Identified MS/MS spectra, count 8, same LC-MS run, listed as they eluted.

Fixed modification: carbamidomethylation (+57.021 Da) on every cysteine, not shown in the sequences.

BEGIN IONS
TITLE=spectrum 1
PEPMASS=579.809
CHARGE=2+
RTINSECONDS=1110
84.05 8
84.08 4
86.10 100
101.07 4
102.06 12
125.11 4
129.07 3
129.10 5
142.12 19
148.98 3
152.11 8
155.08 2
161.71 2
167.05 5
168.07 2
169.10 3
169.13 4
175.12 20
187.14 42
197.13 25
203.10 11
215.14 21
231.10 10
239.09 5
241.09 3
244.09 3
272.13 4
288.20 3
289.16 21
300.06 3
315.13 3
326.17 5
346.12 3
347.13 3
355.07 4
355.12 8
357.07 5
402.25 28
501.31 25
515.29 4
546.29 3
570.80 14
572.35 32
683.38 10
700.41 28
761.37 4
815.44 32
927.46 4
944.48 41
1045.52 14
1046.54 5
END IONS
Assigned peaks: 175.12 y1, 289.16 y2, 402.25 y3, 501.31 y4, 572.35 y5, 700.41 y6, 815.44 y7, 944.48 y8, 1045.52 y9, 215.14 b2, 272.13 y2-NH3, 683.38 y6-NH3, 197.13 b2-H2O, 326.17 b3-H2O, 187.14 a2, 570.80 prec-H2O²⁺, 203.10 int. TE-CO, 231.10 int. TE, 244.09 int. DQ, 315.13 int. DQA, 346.12 int. TED, 84.05 imm E-H2O, 86.10 imm L/I, 101.07 imm Q, 102.06 imm E
Proposed peptides:
1. LTEDQAVINR, 99%
Modified residues: none | Matched intensity: 82% | Backbone bonds with an ion: 9 of 9 | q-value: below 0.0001

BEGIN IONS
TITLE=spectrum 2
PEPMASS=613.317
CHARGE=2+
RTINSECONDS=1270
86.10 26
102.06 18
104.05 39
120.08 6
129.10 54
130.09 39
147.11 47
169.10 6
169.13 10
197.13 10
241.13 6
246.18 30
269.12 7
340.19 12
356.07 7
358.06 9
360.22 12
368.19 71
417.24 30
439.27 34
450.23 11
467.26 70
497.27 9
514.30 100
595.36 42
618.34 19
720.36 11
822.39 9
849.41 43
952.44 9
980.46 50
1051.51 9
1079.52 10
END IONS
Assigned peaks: 147.11 y1, 246.18 y2, 720.36 b6, 849.41 b7, 980.46 b8, 1079.52 b9, 129.10 y1-H2O, 130.09 y1-NH3, 241.13 b2-NH3, 102.06 imm E, 104.05 imm M, 120.08 imm F
Proposed peptides:
1. TRFVSEEMVK, 90%
Modified residues: none | Matched intensity: 41% | Backbone bonds with an ion: 4 of 9 | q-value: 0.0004

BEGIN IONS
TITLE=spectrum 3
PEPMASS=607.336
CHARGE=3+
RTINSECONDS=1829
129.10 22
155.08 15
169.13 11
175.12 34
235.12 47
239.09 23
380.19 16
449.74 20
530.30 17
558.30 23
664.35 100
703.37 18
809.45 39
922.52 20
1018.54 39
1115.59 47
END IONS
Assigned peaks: 175.12 y1, 809.45 y7, 530.30 y9²⁺, 664.35 b6, 449.74 b8²⁺, 235.12 int. PH
Proposed peptides:
1. RAHAIDPHISIATVYR, 90%
Modified residues: none | Matched intensity: 52% | Backbone bonds with an ion: 5 of 15 | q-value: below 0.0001

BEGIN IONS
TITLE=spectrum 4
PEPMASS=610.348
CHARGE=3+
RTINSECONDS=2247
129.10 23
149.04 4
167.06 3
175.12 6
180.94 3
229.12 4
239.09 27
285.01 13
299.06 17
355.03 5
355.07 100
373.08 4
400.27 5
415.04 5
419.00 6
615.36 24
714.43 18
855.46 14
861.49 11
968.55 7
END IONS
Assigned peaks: 175.12 y1, 400.27 y3, 615.36 y5, 714.43 y6, 861.49 y7, 855.46 b8, 968.55 b9
Proposed peptides:
1. KVQLVGDDLFVTNPKR, 90%
Modified residues: none | Matched intensity: 29% | Backbone bonds with an ion: 6 of 15 | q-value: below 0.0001

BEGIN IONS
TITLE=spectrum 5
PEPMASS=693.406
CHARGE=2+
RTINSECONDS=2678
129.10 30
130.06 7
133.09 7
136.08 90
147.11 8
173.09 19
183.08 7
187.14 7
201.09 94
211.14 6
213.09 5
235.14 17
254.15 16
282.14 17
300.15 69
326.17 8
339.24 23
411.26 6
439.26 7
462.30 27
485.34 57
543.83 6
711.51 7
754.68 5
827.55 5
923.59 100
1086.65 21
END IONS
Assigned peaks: 147.11 y1, 485.34 y4, 711.51 y6, 923.59 y8, 462.30 y8²⁺, 1086.65 y9, 543.83 y9²⁺, 201.09 b2, 300.15 b3, 129.10 y1-H2O, 183.08 b2-H2O, 282.14 b3-H2O, 173.09 a2, 211.14 int. LP, 213.09 int. PD, 326.17 int. PDL, 339.24 int. PLK, 439.26 int. PDLL, 136.08 imm Y
Proposed peptides:
1. EAVYPDLLPLKK, 99%
Modified residues: none | Matched intensity: 89% | Backbone bonds with an ion: 6 of 11 | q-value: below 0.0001

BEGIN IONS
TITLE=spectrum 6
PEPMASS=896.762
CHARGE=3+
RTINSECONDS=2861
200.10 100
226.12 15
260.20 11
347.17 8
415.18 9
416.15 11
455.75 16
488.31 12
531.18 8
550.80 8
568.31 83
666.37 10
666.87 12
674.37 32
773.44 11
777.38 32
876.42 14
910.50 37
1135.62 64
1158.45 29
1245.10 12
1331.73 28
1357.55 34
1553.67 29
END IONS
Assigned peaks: 260.20 y2, 488.31 y4, 674.37 y6, 773.44 y7, 910.50 y8, 455.75 y8²⁺, 1135.62 y10, 568.31 y10²⁺, 1331.73 y12, 666.37 y12²⁺, 1245.10 y21²⁺, 200.10 b2, 347.17 b3, 1357.55 b11, 1553.67 b13, 226.12 int. PQ, 415.18 int. VADE, 416.15 int. YDH, 531.18 int. DHYD, 666.87 y12²⁺ iso1
Proposed peptides:
1. AQFSMVYDHYDPVPQHVADEVIK, 90%
Modified residues: none | Matched intensity: 87% | Backbone bonds with an ion: 9 of 22 | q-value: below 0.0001

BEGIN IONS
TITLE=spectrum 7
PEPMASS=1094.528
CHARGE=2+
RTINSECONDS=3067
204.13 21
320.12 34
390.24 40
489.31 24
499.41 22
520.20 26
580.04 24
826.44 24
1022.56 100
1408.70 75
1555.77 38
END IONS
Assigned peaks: 204.13 y2, 390.24 y4, 489.31 y5, 826.44 y8, 1022.56 y10, 1408.70 y14, 1555.77 y15, 320.12 b3, 520.20 b5
Proposed peptides:
1. FGDAELFDAEAPVEHAVSVGK, 90%
Modified residues: none | Matched intensity: 89% | Backbone bonds with an ion: 9 of 20 | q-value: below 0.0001

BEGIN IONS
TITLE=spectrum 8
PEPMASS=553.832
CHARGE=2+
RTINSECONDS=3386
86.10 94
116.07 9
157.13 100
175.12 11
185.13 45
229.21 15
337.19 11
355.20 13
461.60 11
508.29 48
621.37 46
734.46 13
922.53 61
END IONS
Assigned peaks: 175.12 y1, 508.29 y4, 621.37 y5, 734.46 y6, 922.53 y8, 185.13 b2, 355.20 b4-H2O, 157.13 a2, 86.10 imm L/I
Proposed peptides:
1. ALSTLLAYVR, 99%
Modified residues: none | Matched intensity: 90% | Backbone bonds with an ion: 5 of 9 | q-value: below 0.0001

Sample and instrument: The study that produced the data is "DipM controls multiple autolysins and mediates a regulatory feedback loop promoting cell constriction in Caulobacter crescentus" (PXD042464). The origin of the sample is Caulobacter vibrioides. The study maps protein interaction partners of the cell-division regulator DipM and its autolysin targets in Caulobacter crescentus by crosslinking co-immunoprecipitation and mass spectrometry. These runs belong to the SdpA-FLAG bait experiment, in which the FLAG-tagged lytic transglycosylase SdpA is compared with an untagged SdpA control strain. Recorded for this sample: strain: NA1000 derivative; material: cells; extract: anti-FLAG co-immunoprecipitation after formaldehyde crosslinking. Peptides were produced with trypsin as the protease. Run on Q Exactive Plus, fragmented with HCD.